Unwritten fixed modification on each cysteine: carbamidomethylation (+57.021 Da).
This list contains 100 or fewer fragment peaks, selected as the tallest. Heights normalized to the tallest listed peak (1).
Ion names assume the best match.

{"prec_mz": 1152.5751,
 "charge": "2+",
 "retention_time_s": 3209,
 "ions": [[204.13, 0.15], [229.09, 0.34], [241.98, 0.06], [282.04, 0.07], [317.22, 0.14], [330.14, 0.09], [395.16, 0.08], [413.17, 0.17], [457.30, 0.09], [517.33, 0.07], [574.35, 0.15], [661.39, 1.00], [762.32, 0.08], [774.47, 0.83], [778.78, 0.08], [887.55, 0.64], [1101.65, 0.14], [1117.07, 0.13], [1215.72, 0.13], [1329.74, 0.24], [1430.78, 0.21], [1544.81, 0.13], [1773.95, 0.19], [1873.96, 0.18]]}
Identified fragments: none
Proposed sequence: not identified
Neutral mass: 2303.136 Da

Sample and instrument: The analysed material came from Paramecium tetraurelia. The protease here was trypsin. These spectra were measured on timsTOF Pro 2.